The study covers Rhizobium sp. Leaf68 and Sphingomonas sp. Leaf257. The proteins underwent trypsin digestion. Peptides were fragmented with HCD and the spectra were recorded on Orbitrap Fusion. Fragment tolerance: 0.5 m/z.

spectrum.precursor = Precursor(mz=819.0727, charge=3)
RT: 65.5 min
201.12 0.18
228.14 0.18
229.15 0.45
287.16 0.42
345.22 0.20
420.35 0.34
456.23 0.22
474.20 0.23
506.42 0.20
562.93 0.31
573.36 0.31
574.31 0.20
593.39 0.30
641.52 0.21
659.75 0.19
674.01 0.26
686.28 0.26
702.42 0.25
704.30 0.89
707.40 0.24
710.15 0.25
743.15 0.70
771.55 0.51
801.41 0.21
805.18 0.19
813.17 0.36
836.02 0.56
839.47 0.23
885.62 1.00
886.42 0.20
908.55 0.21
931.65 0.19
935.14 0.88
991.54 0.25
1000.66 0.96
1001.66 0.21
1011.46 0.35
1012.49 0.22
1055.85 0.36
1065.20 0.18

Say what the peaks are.
345.22 y3, 474.20 y4, 573.36 y5, 287.16 y5^2+, 702.42 y6, 839.47 y7, 420.35 y7^2+, 1011.46 y9, 506.42 y9^2+, 562.93 y10^2+, 707.40 y12^2+, 771.55 y13^2+, 836.02 y14^2+, 885.62 y15^2+, 935.14 y16^2+, 1000.66 y17^2+, 710.15 y18^3+, 743.15 y19^3+, 229.15 b2, 456.23 b4, 686.28 b6, 228.14 y2-H2O, 201.12 a2, 991.54 b17^2+ or y17-H2O^2+, 813.17 prec-H2O^3+, 1012.49 y9 M+1

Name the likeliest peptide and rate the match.
  LDVQMVVEKC[Carbamidomethyl]EIGDHEVEVAR - confident

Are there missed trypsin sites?
1 in total, after K9.

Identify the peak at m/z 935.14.
m/z 935.14 is identified as y16^2+, representing the last 16 residues (VVEKCEIGDHEVEVAR), charge 2+.

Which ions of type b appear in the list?
b2, b4 and b6.

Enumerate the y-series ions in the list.
y3, y4, y5, y6, y7, y9, y10, y12, y13, y14, y15, y16, y17, y18 and y19.